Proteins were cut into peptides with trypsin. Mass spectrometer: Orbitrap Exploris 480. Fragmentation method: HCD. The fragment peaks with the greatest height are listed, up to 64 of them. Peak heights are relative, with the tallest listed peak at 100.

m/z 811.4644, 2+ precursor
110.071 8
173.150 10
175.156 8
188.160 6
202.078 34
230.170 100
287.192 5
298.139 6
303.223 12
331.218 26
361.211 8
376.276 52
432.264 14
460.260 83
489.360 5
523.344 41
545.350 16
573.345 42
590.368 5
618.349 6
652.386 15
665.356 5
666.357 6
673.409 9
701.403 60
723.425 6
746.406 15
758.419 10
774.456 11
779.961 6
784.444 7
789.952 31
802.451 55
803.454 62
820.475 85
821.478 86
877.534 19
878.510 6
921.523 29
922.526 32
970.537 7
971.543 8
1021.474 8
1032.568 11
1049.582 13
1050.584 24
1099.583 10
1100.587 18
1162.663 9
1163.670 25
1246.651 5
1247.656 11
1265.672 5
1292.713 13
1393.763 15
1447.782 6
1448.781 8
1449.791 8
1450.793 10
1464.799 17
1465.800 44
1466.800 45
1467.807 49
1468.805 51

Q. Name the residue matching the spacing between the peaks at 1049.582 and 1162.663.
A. A residue mass of 113.084, that of leucine or isoleucine (L/I), matches the observed gap of 113.081.

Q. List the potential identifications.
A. (+229.16)-TEIQTPAEFK(+229.16) [0.99]

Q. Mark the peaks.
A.
| m/z | ion |
|---|---|
| 230.170 | intact tag |
| 298.139 | internal PAE |
| 303.223 | a1 |
| 331.218 | b1 |
| 376.276 | y1 |
| 432.264 | a2 |
| 460.260 | b2 |
| 523.344 | y2 |
| 545.350 | a3 |
| 573.345 | b3 |
| 652.386 | y3 |
| 673.409 | a4 |
| 701.403 | b4 |
| 723.425 | y4 |
| 774.456 | a5 |
| 784.444 | b5-H2O |
| 802.451 | b5 |
| 803.454 | y5-NH3 |
| 820.475 | y5 |
| 821.478 | y5 iso1 |
| 921.523 | y6 |
| 922.526 | y6 iso1 |
| 970.537 | b7 |
| 971.543 | b7 iso1 |
| 1049.582 | y7 |
| 1099.583 | b8 |
| 1162.663 | y8 |
| 1246.651 | b9 |

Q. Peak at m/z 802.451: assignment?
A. m/z: 802.451 | Ion: b5 | Description: the first 5 residues (TEIQT), charge 1+

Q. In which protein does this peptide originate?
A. SRPBCC domain-containing protein (EU348_09795, A0A411DM68, Chryseobacterium indologenes), residues 111 to 120.

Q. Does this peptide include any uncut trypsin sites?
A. None were missed.

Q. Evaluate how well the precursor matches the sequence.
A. The error is +0.8 ppm relative to the theoretical m/z of 811.4637.